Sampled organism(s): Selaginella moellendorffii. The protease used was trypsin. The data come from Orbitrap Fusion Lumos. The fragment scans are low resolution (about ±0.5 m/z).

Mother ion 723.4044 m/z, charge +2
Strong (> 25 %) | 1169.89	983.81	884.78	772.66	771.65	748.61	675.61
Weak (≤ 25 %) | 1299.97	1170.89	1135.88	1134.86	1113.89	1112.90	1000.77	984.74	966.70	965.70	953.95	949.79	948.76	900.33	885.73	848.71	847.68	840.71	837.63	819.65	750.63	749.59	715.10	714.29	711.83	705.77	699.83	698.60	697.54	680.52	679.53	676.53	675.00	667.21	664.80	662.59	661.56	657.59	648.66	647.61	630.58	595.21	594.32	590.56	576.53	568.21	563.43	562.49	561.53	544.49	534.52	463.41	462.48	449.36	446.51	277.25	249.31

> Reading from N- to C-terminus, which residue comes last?
The residue is arginine (R).

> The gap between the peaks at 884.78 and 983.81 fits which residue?
Taking the difference yields 99.03, in agreement with valine (V), residue mass 99.07.

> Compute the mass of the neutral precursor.
1444.794 Da, the result of (m/z minus 1.00728) times 2.

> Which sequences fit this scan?
IYGEVLPLDISAR - firm

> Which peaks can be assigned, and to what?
{"y4": 446.51, "y5": 561.53, "y7": 771.65, "y8": 884.78, "y9": 983.81, "y10": 1112.90, "y11": 1169.89, "y12^2+": 667.21, "b2": 277.25, "b4": 463.41, "b5": 562.49, "b6": 675.61, "b7": 772.66, "b8": 885.73, "b9": 1000.77, "b10": 1113.89, "y9-H2O": 965.70, "a2": 249.31, "a5": 534.52, "a6": 647.61, "b5 13C": 563.43, "b6 13C": 676.53, "y9 13C": 984.74, "y11 13C": 1170.89}

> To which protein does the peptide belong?
NADP-dependent glyceraldehyde-3-phosphate dehydrogenase (SELMODRAFT_421861, D8SGK9), residues 171 to 183; it is shared, with other genes numbering 1.

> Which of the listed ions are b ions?
b2, b4, b5, b6, b7, b8, b9 and b10.